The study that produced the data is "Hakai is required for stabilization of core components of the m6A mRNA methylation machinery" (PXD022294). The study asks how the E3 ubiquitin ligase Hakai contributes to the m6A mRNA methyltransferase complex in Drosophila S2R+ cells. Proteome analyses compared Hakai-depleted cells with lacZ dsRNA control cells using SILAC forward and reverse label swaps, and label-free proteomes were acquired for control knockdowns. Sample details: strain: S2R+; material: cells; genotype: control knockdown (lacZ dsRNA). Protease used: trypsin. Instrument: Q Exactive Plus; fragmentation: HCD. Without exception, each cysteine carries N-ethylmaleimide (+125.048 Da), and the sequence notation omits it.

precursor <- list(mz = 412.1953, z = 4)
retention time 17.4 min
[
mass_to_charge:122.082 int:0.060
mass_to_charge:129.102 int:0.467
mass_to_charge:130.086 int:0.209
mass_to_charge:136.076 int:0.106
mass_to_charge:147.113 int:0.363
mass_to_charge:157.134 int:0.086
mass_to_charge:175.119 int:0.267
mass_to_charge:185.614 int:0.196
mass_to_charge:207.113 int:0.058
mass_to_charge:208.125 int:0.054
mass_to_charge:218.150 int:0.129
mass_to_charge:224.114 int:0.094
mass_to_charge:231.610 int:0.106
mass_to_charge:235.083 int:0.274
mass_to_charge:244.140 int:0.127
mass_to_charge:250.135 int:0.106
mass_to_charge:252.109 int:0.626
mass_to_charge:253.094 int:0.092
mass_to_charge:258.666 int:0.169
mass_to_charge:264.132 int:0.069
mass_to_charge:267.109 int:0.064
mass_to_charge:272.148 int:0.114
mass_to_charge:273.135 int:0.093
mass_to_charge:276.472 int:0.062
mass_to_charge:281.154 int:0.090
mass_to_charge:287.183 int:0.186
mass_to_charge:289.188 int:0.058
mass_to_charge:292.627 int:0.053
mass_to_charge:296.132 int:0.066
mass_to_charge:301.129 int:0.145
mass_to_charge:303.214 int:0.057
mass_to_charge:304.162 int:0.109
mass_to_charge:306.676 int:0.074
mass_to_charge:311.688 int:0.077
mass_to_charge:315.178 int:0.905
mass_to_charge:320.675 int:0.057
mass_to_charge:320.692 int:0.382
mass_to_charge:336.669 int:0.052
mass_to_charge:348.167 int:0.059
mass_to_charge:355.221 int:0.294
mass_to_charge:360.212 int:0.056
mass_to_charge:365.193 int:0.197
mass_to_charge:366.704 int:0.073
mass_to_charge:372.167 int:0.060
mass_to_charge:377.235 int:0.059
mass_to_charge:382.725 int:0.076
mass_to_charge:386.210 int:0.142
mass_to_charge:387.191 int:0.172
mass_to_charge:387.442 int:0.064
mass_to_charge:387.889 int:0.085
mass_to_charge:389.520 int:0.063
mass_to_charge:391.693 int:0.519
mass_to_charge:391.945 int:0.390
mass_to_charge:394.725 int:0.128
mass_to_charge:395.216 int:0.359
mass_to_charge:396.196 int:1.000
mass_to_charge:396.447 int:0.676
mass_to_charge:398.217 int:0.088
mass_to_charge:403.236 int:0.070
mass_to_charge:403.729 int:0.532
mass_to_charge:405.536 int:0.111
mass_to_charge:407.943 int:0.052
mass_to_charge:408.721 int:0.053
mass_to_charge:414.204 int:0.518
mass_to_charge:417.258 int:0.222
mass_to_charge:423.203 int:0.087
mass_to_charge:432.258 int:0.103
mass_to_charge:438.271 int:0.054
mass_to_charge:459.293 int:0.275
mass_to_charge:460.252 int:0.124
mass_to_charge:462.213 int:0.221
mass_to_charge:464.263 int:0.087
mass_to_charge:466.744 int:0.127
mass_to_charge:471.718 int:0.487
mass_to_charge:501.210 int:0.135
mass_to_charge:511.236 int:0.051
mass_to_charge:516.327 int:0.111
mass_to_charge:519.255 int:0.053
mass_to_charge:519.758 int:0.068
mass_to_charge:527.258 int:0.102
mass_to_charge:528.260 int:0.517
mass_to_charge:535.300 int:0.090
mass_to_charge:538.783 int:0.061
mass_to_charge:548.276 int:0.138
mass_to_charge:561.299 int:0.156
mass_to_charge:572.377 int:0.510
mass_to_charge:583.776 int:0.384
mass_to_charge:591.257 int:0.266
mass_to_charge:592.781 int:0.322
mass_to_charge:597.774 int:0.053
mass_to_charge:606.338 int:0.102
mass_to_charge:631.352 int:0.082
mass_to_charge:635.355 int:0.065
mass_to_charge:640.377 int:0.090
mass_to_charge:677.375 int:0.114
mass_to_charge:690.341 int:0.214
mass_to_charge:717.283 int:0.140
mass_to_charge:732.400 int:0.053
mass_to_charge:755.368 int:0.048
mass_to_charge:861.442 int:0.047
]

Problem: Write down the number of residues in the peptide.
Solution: Residues: 13.

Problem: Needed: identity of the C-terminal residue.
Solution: Arginine, written R.

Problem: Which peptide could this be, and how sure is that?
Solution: RSAM[Oxidation]ELDHEEKER, confident

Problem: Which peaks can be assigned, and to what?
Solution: 175.12 y1 +R, 304.16 y2 +E, 432.26 y3 +K, 561.30 y4 +E, 281.15 y4(2+), 690.34 y5 +E, 414.20 y6(2+) +H, 276.47 y6(3+), 471.72 y7(2+) +D, 528.26 y8(2+) +L, 592.78 y9(2+) +E, 244.14 b2 +RS, 315.18 b3 +A, 462.21 b4 +M[Oxidation], 231.61 b4(2+), 591.26 b5 +E, 296.13 b5(2+), 272.15 y4-H2O(2+), 336.67 y5-H2O(2+), 519.26 y8-H2O(2+), 583.78 y9-H2O(2+), 398.22 b4-CH4SO, 527.26 b5-CH4SO, 755.37 b7-CH4SO, 287.18 a3, 396.20 precursor-CH4SO(4+), 407.94 precursor-NH3(4+), 387.19 int(EEK), 396.45 precursor-CH4SO(4+) iso1, 519.76 y8-H2O(2+) iso1

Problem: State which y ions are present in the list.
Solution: y1, y2, y3, y4, y5, y6, y7, y8 and y9.

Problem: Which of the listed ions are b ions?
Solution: b2, b3, b4 and b5.

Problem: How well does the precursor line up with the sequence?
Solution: Calculated m/z: 412.1954; error: -0.3 ppm.